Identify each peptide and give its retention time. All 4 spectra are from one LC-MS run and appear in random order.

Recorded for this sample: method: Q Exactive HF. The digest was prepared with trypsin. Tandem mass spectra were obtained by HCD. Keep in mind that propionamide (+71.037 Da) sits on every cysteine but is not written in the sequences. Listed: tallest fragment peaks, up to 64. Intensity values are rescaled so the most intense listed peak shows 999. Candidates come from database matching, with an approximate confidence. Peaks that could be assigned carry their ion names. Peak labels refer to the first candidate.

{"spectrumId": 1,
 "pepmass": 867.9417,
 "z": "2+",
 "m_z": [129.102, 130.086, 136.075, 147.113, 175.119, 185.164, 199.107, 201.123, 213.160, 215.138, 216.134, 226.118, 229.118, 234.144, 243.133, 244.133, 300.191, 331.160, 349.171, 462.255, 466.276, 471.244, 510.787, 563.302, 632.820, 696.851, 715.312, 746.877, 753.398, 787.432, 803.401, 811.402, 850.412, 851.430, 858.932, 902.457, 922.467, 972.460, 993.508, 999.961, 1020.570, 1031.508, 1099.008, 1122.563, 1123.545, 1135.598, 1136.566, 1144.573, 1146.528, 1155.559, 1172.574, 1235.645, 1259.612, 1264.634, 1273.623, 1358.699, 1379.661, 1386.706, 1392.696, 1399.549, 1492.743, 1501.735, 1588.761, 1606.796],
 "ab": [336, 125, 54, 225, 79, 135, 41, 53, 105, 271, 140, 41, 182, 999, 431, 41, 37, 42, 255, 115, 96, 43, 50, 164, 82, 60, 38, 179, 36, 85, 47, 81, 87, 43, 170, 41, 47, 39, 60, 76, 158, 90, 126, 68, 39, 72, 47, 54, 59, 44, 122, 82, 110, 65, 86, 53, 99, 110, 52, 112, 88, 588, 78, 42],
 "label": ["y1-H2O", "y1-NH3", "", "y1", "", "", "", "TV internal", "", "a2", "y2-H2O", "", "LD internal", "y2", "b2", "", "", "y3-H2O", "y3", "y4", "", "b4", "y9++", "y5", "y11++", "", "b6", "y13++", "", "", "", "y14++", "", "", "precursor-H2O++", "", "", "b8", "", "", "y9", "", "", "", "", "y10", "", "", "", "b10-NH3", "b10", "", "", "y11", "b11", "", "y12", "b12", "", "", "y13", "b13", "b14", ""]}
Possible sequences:
* LELDEDTRTVTLDSK (prob. 99%)
RT (min): 63.7

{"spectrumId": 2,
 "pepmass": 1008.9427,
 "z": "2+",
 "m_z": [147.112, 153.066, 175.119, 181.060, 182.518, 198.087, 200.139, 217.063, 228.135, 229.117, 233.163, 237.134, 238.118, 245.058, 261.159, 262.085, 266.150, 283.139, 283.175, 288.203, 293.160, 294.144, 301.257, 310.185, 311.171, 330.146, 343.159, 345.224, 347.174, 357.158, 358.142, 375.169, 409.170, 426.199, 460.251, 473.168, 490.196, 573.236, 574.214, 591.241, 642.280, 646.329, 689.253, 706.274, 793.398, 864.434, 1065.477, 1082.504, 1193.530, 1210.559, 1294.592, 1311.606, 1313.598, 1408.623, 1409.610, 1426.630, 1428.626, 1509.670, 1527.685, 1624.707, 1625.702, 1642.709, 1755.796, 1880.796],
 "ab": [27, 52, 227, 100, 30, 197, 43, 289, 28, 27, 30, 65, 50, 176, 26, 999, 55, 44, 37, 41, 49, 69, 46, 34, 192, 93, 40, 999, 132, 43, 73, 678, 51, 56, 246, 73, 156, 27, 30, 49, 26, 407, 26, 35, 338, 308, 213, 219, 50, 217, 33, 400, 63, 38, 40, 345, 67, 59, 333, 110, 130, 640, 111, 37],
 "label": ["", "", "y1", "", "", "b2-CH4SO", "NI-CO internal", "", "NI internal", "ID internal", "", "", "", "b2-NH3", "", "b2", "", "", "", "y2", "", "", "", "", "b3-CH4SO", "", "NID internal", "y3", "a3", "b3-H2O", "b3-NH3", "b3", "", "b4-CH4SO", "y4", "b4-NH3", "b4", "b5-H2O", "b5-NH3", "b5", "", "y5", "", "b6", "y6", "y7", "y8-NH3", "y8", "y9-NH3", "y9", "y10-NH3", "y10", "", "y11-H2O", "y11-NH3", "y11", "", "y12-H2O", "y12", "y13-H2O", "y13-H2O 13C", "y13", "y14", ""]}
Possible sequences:
* M[Oxidation]NIDTDTQW[Dioxidation]AFWDGLR (prob. 90%)
RT (min): 125.7

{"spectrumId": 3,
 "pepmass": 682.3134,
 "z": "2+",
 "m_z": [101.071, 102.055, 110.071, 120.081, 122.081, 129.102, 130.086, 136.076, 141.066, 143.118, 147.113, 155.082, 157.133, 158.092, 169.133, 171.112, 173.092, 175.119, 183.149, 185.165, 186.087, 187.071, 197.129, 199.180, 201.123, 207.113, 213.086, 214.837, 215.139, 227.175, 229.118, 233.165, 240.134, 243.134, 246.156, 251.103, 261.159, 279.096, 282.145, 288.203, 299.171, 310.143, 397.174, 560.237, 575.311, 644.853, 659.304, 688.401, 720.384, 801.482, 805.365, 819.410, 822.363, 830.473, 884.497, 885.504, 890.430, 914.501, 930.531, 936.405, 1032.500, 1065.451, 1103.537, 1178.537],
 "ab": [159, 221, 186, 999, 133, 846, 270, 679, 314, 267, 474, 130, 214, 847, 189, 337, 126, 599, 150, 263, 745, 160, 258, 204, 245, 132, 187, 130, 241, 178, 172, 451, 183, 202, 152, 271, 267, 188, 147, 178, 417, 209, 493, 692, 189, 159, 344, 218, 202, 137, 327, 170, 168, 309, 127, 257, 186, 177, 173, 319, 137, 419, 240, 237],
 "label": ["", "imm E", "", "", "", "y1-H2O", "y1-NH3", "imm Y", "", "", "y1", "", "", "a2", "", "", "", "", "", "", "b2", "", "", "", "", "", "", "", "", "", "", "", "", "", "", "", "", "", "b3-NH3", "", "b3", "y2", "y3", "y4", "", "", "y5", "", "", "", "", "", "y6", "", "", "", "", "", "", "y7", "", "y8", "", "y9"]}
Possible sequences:
* NALENYVYSM[Dioxidation]K (prob. 90%)
RT (min): 75.4

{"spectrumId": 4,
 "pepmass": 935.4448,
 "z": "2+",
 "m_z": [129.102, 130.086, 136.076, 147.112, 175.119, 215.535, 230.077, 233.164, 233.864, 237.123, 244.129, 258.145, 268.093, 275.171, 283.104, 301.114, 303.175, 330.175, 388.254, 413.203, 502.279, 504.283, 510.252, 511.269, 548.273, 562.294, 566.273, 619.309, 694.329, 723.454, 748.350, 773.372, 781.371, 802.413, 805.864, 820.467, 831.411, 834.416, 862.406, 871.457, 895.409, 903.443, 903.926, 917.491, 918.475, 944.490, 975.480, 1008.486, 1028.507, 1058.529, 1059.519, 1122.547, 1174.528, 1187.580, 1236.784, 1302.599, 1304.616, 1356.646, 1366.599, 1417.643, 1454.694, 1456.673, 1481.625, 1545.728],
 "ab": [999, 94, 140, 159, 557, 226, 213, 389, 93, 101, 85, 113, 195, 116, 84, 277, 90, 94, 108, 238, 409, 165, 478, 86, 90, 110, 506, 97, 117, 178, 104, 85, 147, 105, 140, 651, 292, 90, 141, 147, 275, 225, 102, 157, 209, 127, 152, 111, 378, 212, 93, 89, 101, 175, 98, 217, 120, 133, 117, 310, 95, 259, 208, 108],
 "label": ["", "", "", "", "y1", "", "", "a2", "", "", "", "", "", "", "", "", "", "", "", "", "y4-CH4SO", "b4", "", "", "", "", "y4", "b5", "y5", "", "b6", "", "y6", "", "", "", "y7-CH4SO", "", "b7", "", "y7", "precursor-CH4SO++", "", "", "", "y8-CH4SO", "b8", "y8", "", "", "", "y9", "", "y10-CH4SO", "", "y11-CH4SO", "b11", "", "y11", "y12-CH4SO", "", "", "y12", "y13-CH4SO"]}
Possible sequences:
* FLKDDENINSQPFM[Oxidation]R (prob. 90%)
* FLKDDENINSQP[Oxidation]FMR (prob. 10%)
RT (min): 58.8